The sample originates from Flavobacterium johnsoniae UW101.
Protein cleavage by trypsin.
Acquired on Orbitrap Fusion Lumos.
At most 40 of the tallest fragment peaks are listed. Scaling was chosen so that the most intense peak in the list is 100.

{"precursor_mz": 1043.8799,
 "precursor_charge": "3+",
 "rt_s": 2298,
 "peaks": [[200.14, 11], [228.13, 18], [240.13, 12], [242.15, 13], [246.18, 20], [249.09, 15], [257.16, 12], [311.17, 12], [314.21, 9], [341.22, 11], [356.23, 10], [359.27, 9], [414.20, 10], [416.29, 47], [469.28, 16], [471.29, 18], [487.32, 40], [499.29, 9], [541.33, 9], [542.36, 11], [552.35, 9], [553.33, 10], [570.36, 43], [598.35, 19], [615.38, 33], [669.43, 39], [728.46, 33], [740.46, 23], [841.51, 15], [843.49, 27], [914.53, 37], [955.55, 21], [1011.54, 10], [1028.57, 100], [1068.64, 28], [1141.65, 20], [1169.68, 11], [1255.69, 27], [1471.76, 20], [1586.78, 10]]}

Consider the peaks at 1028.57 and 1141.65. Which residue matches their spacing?
Gap of 113.08 observed, consistent with residue mass 113.08 for leucine or isoleucine (L/I).

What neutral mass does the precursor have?
3128.618 Da, which is the difference m/z − 1.00728 multiplied by 3.

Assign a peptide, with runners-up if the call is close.
KQTLVVATNITM(+15.99)LNDSENINADIQAGLVK, probability 0.99

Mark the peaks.
internal-NI-CO 200.14
internal-NI 228.13
b2-NH3 240.13
internal-IQ 242.15
y2 246.18
internal-TM(+15.99) 249.09
b2 257.16
internal-TLV 314.21
internal-AGLV 341.22
y3 359.27
internal-INAD 414.20
y4 416.29
b9-H2O++ 469.28
b4 471.29
y5 487.32
a5 542.36
b5-H2O 552.35
b5-NH3 553.33
b5 570.36
y6-NH3 598.35
y6 615.38
b6 669.43
y7 728.46
b7 740.46
b8 841.51
y8 843.49
y9 914.53
b9 955.55
y10-NH3 1011.54
y10 1028.57
b10 1068.64
y11 1141.65
b11 1169.68
y12 1255.69
y14 1471.76
y15 1586.78

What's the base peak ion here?
m/z 1028.57 is labelled y10, which refers to the last 10 residues (NADIQAGLVK), charge 1+.